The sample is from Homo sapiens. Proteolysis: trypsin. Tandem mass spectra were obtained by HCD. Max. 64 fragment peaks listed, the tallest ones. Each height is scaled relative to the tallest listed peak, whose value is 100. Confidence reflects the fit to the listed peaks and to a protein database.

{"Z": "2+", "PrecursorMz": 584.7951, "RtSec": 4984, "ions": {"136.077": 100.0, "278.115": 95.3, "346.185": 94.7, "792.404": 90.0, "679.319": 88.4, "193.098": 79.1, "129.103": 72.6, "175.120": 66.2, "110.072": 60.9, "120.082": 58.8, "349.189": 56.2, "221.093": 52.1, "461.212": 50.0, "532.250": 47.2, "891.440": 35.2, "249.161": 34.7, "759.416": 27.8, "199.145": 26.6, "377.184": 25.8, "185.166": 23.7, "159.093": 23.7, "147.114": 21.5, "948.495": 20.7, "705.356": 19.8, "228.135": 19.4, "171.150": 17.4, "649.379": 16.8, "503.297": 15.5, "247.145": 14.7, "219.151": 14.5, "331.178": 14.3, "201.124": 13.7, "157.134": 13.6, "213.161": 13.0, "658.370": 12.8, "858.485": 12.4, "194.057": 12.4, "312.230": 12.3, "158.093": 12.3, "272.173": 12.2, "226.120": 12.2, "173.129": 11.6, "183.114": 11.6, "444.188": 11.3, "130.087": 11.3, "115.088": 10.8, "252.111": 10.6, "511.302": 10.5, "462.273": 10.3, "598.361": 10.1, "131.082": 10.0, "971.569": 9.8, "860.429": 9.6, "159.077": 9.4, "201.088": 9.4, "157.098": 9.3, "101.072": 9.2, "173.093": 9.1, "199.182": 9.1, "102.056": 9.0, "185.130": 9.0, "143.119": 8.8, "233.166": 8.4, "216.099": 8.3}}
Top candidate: GYGVIFAN(deam)GNR
Certainty: probable
Modifications: deamidation on N8
Formula: C52H77N15O16
Precursor mass error: +7.2 ppm
Bonds covered: 8 of 10
Protein: Cytochrome P450 2B6 (CYP2B6, P20813)
Organism: Homo sapiens
Fragment ions:
- 120.082: imm F
- 129.103: internal GV-CO
- 136.077: imm Y
- 157.098: internal GV
- 158.093: y1-NH3
- 175.120: y1
- 185.166: internal VI-CO
- 193.098: a2
- 213.161: internal VI
- 221.093: b2
- 278.115: b3
- 346.185: y3
- 349.189: a4
- 377.184: b4
- 444.188: y4-NH3
- 461.212: y4
- 532.250: y5
- 679.319: y6
- 792.404: y7
- 948.495: y9